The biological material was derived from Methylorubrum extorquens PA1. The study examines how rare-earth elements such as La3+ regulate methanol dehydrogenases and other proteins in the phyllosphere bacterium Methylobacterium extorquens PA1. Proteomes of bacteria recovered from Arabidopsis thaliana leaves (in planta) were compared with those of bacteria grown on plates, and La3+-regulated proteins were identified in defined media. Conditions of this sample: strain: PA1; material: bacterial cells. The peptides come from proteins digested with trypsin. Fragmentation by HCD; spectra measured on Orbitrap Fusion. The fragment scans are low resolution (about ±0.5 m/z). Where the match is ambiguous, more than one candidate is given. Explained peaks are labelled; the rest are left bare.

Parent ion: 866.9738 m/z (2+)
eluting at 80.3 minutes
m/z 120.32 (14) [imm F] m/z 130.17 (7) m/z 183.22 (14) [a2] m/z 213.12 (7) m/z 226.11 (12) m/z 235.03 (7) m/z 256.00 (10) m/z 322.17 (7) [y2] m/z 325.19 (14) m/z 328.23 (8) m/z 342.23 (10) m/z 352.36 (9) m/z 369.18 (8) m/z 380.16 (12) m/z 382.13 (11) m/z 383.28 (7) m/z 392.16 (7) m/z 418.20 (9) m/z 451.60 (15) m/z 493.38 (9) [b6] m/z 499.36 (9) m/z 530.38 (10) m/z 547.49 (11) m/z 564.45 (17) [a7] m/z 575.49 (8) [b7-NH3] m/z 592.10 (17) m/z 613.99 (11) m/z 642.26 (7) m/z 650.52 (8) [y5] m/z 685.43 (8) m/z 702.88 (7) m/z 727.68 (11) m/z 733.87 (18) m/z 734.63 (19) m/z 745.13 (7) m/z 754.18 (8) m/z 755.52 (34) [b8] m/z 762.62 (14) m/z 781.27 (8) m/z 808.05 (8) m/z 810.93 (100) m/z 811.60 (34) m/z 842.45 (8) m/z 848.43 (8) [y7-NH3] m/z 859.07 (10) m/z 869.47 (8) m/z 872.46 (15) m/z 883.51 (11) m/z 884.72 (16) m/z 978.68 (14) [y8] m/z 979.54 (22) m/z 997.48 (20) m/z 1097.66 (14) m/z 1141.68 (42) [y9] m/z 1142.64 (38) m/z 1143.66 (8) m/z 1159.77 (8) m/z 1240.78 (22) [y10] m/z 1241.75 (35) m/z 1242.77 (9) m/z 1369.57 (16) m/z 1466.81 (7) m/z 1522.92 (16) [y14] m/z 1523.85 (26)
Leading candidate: LPGPGAVYISQTLNFR (fairly confident)
Mass error: +1.3 ppm
Explained intensity: 22%
Cleavages seen: 6 of 15
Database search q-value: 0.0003
Protein: 3-hydroxybutyryl-CoA dehydratase (croR, A0A1S1NVD2)
Taxon: Methylorubrum extorquens
Observed mass: 1731.933 Da
Residues whose order the peaks leave open: L1-P2, G3-A6, I9-Q11, T12-N14, F15-R16